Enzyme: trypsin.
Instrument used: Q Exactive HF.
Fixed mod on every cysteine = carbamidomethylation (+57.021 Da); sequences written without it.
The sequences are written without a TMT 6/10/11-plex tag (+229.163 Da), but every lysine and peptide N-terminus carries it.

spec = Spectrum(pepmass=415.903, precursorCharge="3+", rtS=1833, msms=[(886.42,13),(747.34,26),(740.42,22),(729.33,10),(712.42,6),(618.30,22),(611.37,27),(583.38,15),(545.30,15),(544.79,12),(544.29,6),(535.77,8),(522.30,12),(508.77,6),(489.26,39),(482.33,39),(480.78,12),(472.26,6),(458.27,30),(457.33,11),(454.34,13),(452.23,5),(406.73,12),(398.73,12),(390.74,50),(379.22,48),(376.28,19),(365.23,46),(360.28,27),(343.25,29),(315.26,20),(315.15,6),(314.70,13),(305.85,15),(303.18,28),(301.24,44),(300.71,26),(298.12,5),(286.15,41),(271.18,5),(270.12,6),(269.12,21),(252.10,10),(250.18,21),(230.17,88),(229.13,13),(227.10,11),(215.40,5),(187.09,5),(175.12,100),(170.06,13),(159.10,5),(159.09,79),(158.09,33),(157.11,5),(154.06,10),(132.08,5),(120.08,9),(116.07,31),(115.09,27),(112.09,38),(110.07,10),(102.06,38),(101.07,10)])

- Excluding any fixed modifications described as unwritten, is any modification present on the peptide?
  Modifications to report: none.

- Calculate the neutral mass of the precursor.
  The neutral mass is 1244.687 Da, from (m/z − 1.00728) × 3.

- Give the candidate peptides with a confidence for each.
  LREEWQR 0.99

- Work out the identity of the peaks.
  175.12,y1
303.18,y2
489.26,y3
618.30,y4
747.34,y5
452.23,y6++
343.25,b1
250.18,b2++
314.70,b3++
379.22,b4++
472.26,b5++
157.11,y1-H2O
158.09,y1-NH3
286.15,y2-NH3
729.33,y5-H2O
886.42,y6-NH3
482.33,b2-NH3
611.37,b3-NH3
740.42,b4-NH3
315.26,a1
315.15,internal WQ
101.07,immonium Q
102.06,immonium E
112.09,immonium R-NH3
159.09,immonium W
230.17,intact tag